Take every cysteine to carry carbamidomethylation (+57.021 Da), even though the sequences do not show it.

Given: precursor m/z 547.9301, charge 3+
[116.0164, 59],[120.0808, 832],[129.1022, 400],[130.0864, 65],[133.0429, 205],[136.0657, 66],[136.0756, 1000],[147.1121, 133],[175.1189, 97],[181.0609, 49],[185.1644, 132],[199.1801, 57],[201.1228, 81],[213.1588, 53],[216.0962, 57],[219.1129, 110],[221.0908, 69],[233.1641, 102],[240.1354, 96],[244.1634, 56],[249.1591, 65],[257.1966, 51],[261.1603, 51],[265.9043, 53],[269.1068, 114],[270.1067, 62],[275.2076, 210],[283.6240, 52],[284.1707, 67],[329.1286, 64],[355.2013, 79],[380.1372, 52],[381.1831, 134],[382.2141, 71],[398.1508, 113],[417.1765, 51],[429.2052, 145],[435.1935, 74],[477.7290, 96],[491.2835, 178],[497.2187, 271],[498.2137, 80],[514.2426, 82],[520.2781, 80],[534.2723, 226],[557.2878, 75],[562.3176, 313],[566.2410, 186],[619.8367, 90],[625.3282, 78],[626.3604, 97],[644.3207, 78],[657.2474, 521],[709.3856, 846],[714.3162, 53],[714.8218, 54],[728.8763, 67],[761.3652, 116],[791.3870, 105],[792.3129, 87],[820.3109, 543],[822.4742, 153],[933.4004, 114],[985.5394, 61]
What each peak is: 147.1121: y_1 +K | 275.2076: y_2 +K | 491.2835: y_4 +SE | 562.3176: y_5 +A | 709.3856: y_6 +F | 355.2013: y_6²⁺ | 822.4742: y_7 +I | 985.5394: y_8 +Y | 269.1068: b_2 +HM | 398.1508: b_3 +E | 497.2187: b_4 +V | 657.2474: b_5 +C | 329.1286: b_5²⁺ | 820.3109: b_6 +Y | 933.4004: b_7 +I | 129.1022: y_1-H2O | 130.0864: y_1-NH3 | 257.1966: y_2-H2O | 380.1372: b_3-H2O | 792.3129: a_6 | 219.1129: int(FA) | 233.1641: int(IF-CO) | 261.1603: int(IF) | 435.1935: int(FASE) | 120.0808: F immonium | 133.0429: C(cam) immonium | 136.0756: Y immonium | 498.2137: b_4 M+1
Top hit: HMEVCYIFASEKK
Assignment confidence: very high
Calculated mass: 1640.7691 Da; Explained intensity: 69%; Bonds covered: 10 of 12; Protein: Gem-associated protein 4 (GEMIN4, P57678); Observed mass: 1640.768 Da; Order not fixed by the main ion series: H1-M2, S10-E11

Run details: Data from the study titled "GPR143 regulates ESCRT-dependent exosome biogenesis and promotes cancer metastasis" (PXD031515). The sample analysed here came from Homo sapiens. Spectra from Q Exactive.